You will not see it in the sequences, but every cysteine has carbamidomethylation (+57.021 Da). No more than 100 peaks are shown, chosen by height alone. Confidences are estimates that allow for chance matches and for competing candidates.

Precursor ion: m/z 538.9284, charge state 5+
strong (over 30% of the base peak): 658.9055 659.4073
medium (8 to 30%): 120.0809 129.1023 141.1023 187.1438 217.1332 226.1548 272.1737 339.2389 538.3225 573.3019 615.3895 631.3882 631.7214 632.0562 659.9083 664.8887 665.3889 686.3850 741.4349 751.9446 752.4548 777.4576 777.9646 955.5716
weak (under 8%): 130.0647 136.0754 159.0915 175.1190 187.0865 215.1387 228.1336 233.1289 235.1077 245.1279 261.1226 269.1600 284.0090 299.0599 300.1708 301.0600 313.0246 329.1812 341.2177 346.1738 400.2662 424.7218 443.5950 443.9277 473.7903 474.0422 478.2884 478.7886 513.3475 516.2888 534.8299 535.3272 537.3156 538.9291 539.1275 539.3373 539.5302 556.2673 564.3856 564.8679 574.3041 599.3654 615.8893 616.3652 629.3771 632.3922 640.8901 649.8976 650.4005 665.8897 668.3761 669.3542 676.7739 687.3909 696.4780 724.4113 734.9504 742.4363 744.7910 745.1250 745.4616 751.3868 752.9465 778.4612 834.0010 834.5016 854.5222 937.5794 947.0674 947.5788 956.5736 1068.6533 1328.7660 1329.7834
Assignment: PFTLNLLPKLPKPYITINNLKPR - 99%
Chemical formula: C129H212N32O30; Calculated monoisotopic mass: 2689.6047 Da; Mass error: +0.3 ppm; Intensity explained: 46%; Backbone bonds with an ion: 18 of 22; Organism: Homo sapiens; Neutral mass: 2689.606 Da
What each peak is:
y2	272.17
y16+++ 13C	631.72
y16+++	631.39
y11++	664.89
b6	686.39
imm. F	120.08
b5	573.30
int(LPK)	339.24
a2	217.13
y13++	777.46
y11++ 13C	665.39
y8	955.57
y6	741.43
y13++ 13C	777.96
y16+++ 13C2	632.06
y3	400.27
precursor^5 13C	539.13
y8++	478.29
y9++	534.83
y11+++	443.60
b6 13C	687.39
y7	854.52
y1	175.12
int(PKLPK)	564.39
y19+++ 13C	745.13
y8 13C	956.57
y9++ 13C	535.33
y14++ 13C	834.50
y11	1328.77
precursor^5	538.93
y11+++ 13C	443.93
b6-NH3	669.35
y6 13C	742.44
y14++	834.00
y19+++ 13C2	745.46
y4	513.35
y13++ 13C2	778.46
b6-H2O	668.38
b5 13C	574.30
b2	245.13
y9	1068.65
b3	346.17
int(LNL)	341.22
int(TLN)	329.18
y10++	616.37
y19+++	744.79
y16-H2O++	937.58
y16+++ 13C3	632.39
y8++ 13C	478.79
y11++ 13C2	665.89
y6-NH3	724.41
imm. Y	136.08

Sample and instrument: The sample derives from Homo sapiens. Spectra were acquired by HCD fragmentation.